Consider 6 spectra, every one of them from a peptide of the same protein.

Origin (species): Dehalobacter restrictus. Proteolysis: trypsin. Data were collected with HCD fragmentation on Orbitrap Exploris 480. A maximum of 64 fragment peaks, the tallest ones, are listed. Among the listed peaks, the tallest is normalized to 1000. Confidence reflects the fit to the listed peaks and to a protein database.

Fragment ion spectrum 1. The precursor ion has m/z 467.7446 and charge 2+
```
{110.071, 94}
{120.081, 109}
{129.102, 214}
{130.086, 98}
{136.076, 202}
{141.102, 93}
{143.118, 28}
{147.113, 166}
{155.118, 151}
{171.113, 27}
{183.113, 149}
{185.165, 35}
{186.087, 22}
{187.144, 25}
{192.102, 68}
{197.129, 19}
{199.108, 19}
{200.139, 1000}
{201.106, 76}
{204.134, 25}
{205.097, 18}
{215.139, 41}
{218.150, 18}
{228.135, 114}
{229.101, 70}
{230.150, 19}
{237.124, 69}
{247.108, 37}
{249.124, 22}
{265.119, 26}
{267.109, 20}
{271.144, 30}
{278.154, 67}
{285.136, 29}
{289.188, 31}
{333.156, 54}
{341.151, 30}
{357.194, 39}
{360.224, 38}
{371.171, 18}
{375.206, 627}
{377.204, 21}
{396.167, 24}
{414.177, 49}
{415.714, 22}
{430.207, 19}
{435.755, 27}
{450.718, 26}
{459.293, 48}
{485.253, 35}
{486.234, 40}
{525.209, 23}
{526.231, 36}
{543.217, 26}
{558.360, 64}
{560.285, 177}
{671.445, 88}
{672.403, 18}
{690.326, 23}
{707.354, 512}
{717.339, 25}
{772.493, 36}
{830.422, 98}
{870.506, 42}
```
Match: NIFGQPMK - 99%
Assignments: 120.081: immonium F | 129.102: y1-H2O | 130.086: y1-NH3 | 147.113: y1 | 186.087: internal GQ | 200.139: a2 | 201.106: internal PM-CO | 205.097: internal FG | 228.135: b2 | 229.101: internal PM | 278.154: y2 | 333.156: internal FGQ | 357.194: b3-H2O | 375.206: b3 | 430.207: internal FGQP | 485.253: y4-H2O | 486.234: y4-NH3 | 560.285: b5 | 690.326: y6-NH3 | 707.354: y6
Another precursor seems to contribute: YTLVVAAAK/2 at m/z 468.28, with 218.150: y2 | 265.119: b2 | 289.188: y3 | 360.224: y4 | 459.293: y5 | 558.360: y6 | 671.445: y7 | 772.493: y8

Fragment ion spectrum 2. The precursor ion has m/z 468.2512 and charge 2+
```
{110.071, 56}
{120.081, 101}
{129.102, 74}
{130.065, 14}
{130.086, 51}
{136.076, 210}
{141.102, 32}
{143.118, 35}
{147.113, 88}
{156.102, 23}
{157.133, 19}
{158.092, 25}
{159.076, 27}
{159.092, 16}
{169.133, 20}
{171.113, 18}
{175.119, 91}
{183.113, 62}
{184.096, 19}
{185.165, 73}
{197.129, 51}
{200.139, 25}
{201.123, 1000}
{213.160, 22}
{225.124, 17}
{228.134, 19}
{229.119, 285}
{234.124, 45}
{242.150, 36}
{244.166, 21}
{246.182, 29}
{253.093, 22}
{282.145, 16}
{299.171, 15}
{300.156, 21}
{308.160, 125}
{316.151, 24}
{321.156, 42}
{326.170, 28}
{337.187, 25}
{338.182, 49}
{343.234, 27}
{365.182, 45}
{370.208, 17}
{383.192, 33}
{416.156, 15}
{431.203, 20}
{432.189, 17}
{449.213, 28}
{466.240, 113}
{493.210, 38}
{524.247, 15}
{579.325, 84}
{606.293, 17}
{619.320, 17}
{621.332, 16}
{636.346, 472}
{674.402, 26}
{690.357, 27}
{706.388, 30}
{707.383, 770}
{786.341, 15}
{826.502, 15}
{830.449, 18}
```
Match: DLAGLQYR - 99%
Assignments: 136.076: immonium Y | 143.118: internal GL-CO | 158.092: y1-NH3 | 171.113: internal GL | 175.119: y1 | 201.123: a2 | 229.119: b2 | 242.150: internal LQ | 282.145: b3-H2O | 299.171: internal GLQ | 300.156: b3 | 321.156: y2-NH3 | 338.182: y2 | 370.208: internal AGLQ | 449.213: y3-NH3 | 466.240: y3 | 579.325: y4 | 619.320: y5-NH3 | 636.346: y5 | 690.357: y6-NH3 | 707.383: y6

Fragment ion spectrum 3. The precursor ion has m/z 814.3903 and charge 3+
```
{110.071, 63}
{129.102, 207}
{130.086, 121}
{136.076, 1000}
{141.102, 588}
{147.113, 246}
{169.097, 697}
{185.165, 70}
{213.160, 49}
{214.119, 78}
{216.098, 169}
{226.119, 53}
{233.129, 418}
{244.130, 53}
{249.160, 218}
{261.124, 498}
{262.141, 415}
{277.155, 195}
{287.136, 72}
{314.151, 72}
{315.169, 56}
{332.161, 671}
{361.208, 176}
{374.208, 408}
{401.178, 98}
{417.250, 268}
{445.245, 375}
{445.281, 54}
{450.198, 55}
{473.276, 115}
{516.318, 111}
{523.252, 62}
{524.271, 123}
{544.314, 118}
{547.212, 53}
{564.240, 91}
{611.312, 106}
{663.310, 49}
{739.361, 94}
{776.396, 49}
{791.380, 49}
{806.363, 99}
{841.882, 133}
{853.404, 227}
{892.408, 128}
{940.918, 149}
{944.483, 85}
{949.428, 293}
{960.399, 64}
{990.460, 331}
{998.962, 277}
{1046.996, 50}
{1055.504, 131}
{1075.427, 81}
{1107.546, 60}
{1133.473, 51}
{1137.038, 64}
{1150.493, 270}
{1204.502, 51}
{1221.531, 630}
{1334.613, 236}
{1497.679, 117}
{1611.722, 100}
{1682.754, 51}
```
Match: APYLVNTANYIAC(cam)HNQSYVDK - 99%
Assignments: 110.071: immonium H | 129.102: y1-H2O | 130.086: y1-NH3 | 136.076: immonium Y | 141.102: a2 | 147.113: y1 | 169.097: b2 | 185.165: internal LV-CO | 213.160: internal LV | 214.119: internal VN | 216.098: internal NT | 233.129: internal PY-CO | 244.130: y2-H2O | 249.160: internal YL-CO | 261.124: internal PY | 262.141: y2 | 277.155: internal YL | 287.136: internal NTA | 314.151: b3-H2O | 315.169: internal VNT | 332.161: b3 | 361.208: y3 | 374.208: internal PYL | 401.178: internal NTAN | 417.250: a4 | 445.245: b4 | 450.198: internal TANY | 473.276: internal PYLV | 516.318: a5 | 524.271: y4 | 544.314: b5 | 739.361: y6 | 806.363: y13^2 | 841.882: y14^2 | 853.404: y7 | 892.408: y15^2 | 940.918: y16-NH3^2 | 944.483: b9 | 949.428: y16^2 | 990.460: y8 | 998.962: y17^2 | 1046.996: y18-NH3^2 | 1055.504: y18^2 | 1107.546: b10 | 1133.473: y9-NH3 | 1137.038: y19^2 | 1150.493: y9 | 1204.502: y10-NH3 | 1221.531: y10 | 1334.613: y11 | 1497.679: y12 | 1611.722: y13 | 1682.754: y14

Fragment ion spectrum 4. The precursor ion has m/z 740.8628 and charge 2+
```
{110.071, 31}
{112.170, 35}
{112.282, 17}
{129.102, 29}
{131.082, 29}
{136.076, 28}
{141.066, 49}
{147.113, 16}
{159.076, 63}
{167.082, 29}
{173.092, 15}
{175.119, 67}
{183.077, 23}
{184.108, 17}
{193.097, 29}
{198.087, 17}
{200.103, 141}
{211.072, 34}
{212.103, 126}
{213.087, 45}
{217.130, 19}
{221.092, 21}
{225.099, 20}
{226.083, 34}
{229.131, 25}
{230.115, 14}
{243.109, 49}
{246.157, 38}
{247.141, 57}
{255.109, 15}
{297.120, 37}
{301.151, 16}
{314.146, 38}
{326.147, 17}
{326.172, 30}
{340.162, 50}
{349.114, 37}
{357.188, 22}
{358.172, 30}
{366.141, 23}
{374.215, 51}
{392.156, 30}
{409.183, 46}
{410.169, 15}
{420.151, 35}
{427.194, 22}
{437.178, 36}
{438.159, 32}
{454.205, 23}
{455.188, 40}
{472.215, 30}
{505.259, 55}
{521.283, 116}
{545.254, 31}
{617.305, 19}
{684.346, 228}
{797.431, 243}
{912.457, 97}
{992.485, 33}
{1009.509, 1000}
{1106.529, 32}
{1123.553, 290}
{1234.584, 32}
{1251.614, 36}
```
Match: GTAQNPDIYFQAR - 99%
Assignments: 131.082: a2 | 136.076: immonium Y | 141.066: b2-H2O | 159.076: b2 | 173.092: internal TA | 175.119: y1 | 200.103: internal AQ | 212.103: b3-H2O | 213.087: internal PD | 229.131: y2-NH3 | 230.115: b3 | 243.109: internal QN | 246.157: y2 | 301.151: internal TAQ | 314.146: internal AQN | 326.172: internal PDI | 340.162: b4-H2O | 357.188: y3-NH3 | 358.172: b4 | 374.215: y3 | 454.205: b5-H2O | 455.188: b5-NH3 | 472.215: b5 | 505.259: y8^2 | 521.283: y4 | 617.305: y10-H2O^2 | 684.346: y5 | 797.431: y6 | 912.457: y7 | 992.485: y8-NH3 | 1009.509: y8 | 1106.529: y9-NH3 | 1123.553: y9 | 1234.584: y10-NH3 | 1251.614: y10

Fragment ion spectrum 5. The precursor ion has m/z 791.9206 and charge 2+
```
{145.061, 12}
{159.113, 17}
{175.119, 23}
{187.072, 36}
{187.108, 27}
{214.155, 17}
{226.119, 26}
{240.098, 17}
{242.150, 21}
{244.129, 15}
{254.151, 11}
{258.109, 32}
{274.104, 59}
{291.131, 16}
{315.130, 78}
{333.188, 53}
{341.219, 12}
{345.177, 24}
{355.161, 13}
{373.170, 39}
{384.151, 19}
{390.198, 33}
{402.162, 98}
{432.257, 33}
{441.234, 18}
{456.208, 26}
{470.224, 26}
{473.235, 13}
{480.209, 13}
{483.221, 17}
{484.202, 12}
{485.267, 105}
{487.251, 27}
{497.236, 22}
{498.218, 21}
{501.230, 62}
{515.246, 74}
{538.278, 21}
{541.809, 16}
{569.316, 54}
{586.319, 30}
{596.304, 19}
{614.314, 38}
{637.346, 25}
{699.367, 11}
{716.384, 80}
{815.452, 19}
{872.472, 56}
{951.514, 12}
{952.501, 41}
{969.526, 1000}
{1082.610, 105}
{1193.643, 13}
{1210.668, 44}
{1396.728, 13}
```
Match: VSGEQLPGVFHVSAR - 99%
Assignments: 145.061: internal SG | 159.113: a2 | 175.119: y1 | 187.072: internal GE | 187.108: b2 | 214.155: internal QL-CO | 226.119: b3-H2O | 240.098: internal EQ-H2O | 242.150: internal QL | 244.129: b3 | 254.151: internal PGV | 258.109: internal EQ | 274.104: internal SGE | 315.130: internal GEQ | 333.188: y3 | 345.177: a4 | 355.161: b4-H2O | 373.170: b4 | 402.162: internal SGEQ | 432.257: y4 | 473.235: a5 | 483.221: b5-H2O | 484.202: b5-NH3 | 485.267: y9^2 | 501.230: b5 | 538.278: internal PGVFH | 541.809: y10^2 | 569.316: y5 | 586.319: a6 | 596.304: b6-H2O | 614.314: b6 | 637.346: internal PGVFHV | 716.384: y6 | 815.452: y7 | 872.472: y8 | 951.514: y9-H2O | 952.501: y9-NH3 | 969.526: y9 | 1082.610: y10 | 1193.643: y11-NH3 | 1210.668: y11 | 1396.728: y13

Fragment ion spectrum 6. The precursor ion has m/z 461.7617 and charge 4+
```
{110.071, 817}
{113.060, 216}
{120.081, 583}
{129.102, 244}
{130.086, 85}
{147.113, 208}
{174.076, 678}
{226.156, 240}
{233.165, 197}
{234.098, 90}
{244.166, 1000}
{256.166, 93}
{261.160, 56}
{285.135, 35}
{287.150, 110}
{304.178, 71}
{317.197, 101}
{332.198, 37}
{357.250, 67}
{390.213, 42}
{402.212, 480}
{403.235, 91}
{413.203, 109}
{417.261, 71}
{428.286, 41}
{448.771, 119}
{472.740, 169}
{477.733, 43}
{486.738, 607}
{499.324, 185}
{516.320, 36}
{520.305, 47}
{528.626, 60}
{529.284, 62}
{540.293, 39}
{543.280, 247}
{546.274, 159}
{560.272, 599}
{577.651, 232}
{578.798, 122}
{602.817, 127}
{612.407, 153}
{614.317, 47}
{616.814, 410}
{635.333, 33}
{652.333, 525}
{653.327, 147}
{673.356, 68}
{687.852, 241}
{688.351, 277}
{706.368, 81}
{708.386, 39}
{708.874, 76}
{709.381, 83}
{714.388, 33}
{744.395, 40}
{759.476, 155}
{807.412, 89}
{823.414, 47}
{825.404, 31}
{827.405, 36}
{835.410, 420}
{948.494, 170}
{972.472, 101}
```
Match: LFRPFSAEHFIAALPK - 99%
Assignments: 110.071: immonium H | 120.081: immonium F | 129.102: y1-H2O | 130.086: y1-NH3 | 147.113: y1 | 226.156: y2-H2O | 233.165: a2 | 244.166: y2 | 256.166: internal IAA | 261.160: b2 | 285.135: internal HF | 304.178: internal FR | 332.198: internal FIA | 357.250: y3 | 403.235: internal FIAA | 417.261: b3 | 428.286: y4 | 448.771: y8^2 | 499.324: y5 | 528.626: y14^3 | 540.293: y10-NH3^2 | 543.280: b9^2 | 577.651: y15^3 | 612.407: y6 | 616.814: b10^2 | 673.356: b11^2 | 708.874: b12^2 | 709.381: b12^2 iso1 | 714.388: y13^2 | 744.395: b13^2 | 759.476: y7 | 948.494: b8

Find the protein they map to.
Pyruvate:ferredoxin oxidoreductase (nifJ, A0A857DFJ8).

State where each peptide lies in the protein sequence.
NIFGQPMK (49-56), VSGEQLPGVFHVSAR (99-113), GTAQNPDIYFQAR (216-228), LFRPFSAEHFIAALPK (303-318), APYLVNTANYIACHNQSYVDK (475-495), DLAGLQYR (732-739).

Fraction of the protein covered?
They account for 81 of the protein's 1178 residues (7%).